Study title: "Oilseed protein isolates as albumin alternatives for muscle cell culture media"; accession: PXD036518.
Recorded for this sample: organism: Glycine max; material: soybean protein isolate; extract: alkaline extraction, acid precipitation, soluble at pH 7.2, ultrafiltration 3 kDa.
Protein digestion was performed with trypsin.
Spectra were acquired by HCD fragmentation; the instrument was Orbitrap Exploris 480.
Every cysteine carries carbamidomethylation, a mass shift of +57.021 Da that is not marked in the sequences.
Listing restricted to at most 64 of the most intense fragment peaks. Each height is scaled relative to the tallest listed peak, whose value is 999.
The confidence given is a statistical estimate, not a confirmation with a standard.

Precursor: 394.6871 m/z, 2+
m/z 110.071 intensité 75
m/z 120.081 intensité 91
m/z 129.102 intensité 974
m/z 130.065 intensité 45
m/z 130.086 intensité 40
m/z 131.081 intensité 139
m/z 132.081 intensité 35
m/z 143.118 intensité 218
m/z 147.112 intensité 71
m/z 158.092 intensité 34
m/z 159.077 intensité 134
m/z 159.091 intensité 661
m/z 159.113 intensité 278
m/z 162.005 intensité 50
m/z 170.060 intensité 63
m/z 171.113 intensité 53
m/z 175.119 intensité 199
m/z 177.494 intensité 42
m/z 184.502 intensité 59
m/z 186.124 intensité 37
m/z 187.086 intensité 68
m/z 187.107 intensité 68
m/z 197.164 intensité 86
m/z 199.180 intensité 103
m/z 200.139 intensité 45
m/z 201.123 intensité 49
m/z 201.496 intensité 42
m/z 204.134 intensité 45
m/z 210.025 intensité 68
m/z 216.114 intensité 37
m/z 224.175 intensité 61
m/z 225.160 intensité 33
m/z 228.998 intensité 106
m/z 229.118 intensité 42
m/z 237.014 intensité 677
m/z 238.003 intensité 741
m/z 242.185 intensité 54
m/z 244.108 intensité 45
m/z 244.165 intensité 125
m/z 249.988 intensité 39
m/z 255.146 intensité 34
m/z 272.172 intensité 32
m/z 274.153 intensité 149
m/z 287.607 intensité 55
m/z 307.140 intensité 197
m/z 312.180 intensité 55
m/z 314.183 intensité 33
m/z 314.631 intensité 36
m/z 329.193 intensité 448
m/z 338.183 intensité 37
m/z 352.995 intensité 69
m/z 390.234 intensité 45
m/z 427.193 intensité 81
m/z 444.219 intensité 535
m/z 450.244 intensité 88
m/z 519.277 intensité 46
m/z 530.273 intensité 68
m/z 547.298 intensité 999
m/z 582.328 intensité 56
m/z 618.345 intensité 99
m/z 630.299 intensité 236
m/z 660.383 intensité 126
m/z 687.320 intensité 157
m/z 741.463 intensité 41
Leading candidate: TGWN(+0.98)GPR (99%)
Calculated monoisotopic mass: 787.3613 Da | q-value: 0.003 | Protein match: Phosphatidylethanolamine-binding protein (LOC100798067, I1J7G5) | Organism: Glycine max | Stretches of unproven order: none
Peak assignments:
- 131.081: a_2+
- 158.092: y_1-NH3+
- 159.077: b_2+
- 159.091: Imm-W
- 175.119: y_1+
- 255.146: y_2-NH3+
- 272.172: y_2+
- 307.140: y_5-NH3++
- 329.193: y_3+
- 427.193: y_4-NH3+
- 444.219: y_4+
- 630.299: y_5+
- 687.320: y_6+